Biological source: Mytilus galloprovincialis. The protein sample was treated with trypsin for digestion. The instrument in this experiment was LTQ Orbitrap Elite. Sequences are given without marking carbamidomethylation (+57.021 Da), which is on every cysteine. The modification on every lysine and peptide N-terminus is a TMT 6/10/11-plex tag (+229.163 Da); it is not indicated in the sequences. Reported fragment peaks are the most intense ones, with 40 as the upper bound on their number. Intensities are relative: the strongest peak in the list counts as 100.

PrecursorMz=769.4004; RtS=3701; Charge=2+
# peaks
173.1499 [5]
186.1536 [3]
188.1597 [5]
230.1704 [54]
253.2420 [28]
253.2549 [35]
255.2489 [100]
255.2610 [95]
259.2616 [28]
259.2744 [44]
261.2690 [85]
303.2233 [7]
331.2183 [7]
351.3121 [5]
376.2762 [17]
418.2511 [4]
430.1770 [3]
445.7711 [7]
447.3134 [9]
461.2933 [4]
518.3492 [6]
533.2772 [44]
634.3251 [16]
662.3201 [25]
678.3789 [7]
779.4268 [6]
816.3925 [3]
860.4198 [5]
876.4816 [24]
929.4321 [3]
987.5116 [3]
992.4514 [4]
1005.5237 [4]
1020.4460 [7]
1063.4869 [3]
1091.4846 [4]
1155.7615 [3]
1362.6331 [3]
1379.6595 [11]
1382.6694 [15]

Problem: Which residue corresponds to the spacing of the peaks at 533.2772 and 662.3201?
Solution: The interval measures 129.0429 and matches glutamate (E), residue mass 129.0426.

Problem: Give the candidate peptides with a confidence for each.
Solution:
  TSDEPTCAAK - 0.99

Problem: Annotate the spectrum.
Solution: tag ion = 230.1704, b3 = 533.2772, b4 = 662.3201, y6 = 876.4816, y1 = 376.2762, a4 = 634.3251, y2 = 447.3134, y4 = 678.3789, b1 = 331.2183, a1 = 303.2233, b7 = 1020.4460, y3 = 518.3492, y5 = 779.4268, b6 = 860.4198, y7 = 1005.5237, b8 = 1091.4846, a7 = 992.4514, b2 = 418.2511, a8 = 1063.4869, y7-H2O = 987.5116, int(PTCA) = 430.1770

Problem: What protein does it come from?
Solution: GDP-fucose protein O-fucosyltransferase 1 (MGAL_10B075003, A0A8B6D0Y4), residues 157 to 166.

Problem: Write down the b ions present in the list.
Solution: b1, b2, b3, b4, b6, b7 and b8.

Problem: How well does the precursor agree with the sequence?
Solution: Calculated m/z: 769.4003; error: +0.2 ppm.